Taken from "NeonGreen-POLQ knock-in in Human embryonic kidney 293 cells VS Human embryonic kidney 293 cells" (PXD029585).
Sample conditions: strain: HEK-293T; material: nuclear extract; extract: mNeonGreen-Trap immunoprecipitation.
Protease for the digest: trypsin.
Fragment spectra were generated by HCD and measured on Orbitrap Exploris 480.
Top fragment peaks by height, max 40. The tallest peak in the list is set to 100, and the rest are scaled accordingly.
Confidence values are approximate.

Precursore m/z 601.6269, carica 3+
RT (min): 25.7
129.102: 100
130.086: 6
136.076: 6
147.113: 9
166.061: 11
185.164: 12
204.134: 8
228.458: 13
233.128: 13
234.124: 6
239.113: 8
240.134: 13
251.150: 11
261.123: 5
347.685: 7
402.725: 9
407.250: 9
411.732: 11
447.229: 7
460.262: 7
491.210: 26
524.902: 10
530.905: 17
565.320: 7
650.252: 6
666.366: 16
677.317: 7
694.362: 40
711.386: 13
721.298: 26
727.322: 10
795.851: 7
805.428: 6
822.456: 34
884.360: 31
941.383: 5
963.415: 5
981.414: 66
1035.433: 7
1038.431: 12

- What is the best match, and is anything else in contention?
  RIHTGEKPYVCPDCGK
Estimated confidence: 0.99

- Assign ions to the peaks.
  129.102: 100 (y1-H2O)
130.086: 6 (y1-NH3)
136.076: 6 (imm. Y)
147.113: 9 (y1)
166.061: 11 (?)
185.164: 12 (?)
204.134: 8 (y2)
228.458: 13 (?)
233.128: 13 (internal PY-CO)
234.124: 6 (?)
239.113: 8 (internal HT)
240.134: 13 (?)
251.150: 11 (internal IH)
261.123: 5 (internal PY)
347.685: 7 (b6++)
402.725: 9 (b7-H2O++)
407.250: 9 (b3)
411.732: 11 (b7++)
447.229: 7 (?)
460.262: 7 (b8++)
491.210: 26 (y9++)
524.902: 10 (?)
530.905: 17 (?)
565.320: 7 (b5)
650.252: 6 (?)
666.366: 16 (a6)
677.317: 7 (?)
694.362: 40 (b6)
711.386: 13 (?)
721.298: 26 (y7)
727.322: 10 (?)
795.851: 7 (?)
805.428: 6 (b7-NH3)
822.456: 34 (b7)
884.360: 31 (y8)
941.383: 5 (?)
963.415: 5 (y9-H2O)
981.414: 66 (y9)
1035.433: 7 (?)
1038.431: 12 (?)

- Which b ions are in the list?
  b3, b5, b6, b7 and b8.